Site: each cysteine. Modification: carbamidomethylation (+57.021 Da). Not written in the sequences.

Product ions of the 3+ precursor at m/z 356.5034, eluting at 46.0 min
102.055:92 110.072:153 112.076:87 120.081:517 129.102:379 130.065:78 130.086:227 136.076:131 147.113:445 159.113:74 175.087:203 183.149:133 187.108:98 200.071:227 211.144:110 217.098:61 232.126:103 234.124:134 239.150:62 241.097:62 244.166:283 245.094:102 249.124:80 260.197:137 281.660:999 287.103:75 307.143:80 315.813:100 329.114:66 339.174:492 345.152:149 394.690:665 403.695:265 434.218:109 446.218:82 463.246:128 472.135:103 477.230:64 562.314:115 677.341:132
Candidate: NFEDVRCK
Probability: 99%
Formula: C44H70N14O15S
Theoretical neutral mass: 1066.4866 Da
Precursor error: +1.7 ppm
Matched intensity: 66%
Backbone bonds with an ion: 7 of 7
Organism: Homo sapiens
Marked peaks:
102.055  imm. E
120.081  imm. F
129.102  y1-H2O
130.086  y1-NH3
147.113  y1
232.126  y3²⁺
234.124  a2
245.094  b2-NH3
281.660  y4²⁺
307.143  y2
339.174  y5²⁺
394.690  y6-H2O²⁺
403.695  y6²⁺
446.218  y3-NH3
463.246  y3
477.230  y7²⁺
562.314  y4
677.341  y5

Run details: Species of origin: Homo sapiens. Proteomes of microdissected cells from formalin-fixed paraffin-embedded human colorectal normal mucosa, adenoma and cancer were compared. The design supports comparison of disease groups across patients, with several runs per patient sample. Conditions of this sample: material: colorectal tissue, microdissected cells (FFPE); clinical group: adenoma. Enzyme: trypsin. Tandem mass spectra were obtained by HCD.